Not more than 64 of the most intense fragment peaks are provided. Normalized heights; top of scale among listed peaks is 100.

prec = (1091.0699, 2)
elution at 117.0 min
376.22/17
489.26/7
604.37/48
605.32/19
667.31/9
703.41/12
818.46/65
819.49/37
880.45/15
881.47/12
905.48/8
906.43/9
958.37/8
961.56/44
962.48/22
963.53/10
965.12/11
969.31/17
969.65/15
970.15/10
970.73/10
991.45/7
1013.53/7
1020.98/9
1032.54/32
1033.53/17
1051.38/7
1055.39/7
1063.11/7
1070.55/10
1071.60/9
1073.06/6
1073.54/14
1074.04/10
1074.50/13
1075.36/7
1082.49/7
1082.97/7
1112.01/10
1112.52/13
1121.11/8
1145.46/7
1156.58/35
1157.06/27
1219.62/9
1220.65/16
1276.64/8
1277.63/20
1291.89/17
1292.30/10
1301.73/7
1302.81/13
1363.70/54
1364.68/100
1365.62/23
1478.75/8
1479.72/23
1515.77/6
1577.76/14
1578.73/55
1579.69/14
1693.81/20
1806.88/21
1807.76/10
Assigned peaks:
667.31	y5
880.45	y7
1219.62	y10
1276.64	y11
1363.70	y12
1478.75	y13
1577.76	y14
376.22	b1
489.26	b2
604.37	b3
703.41	b4
818.46	b5
905.48	b6
962.48	b7
1301.73	b10
1806.88	b14
991.45	y8-H2O
605.32	b3 isotope
819.49	b5 isotope
963.53	b7 isotope
1807.76	b14 isotope
Peptide call: [TMTpro]-ALDVDSGPLENVYESIR
Estimated confidence: secure
Elemental formula: C89[13C]7H154N22[15N]2O33
Calculated mass: 2180.1286 Da
Precursor error: -1.5 ppm
Intensity explained: 36%
Backbone bonds with an ion: 10 of 16
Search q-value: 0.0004
Organism: Homo sapiens
Neutral mass: 2180.125 Da
Order not fixed by the main ion series: P8-E10, N11-V12, Y13-E14, S15-R17

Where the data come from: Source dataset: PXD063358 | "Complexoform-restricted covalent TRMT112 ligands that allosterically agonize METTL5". Origin (species): Homo sapiens. Experimental condition: strain: Ramos; material: cells; extract: streptavidin enrichment of probe-labelled proteins (protein-directed ABPP); method: TMT multiplex, MS3, Orbitrap; multiplexed conditions: DMSO or competitors FWG-1A, FWG-1B, FWG-2A, FWG-2B (50 µM, 3 h) followed by alkyne probes FWG-3A, FWG-3B, FWG-4A, FWG-4B (10 µM, 1 h); fraction: 05. Proteolysis was carried out with trypsin. Spectra were acquired by CID fragmentation. The fragment scans are low resolution (about ±0.5 m/z).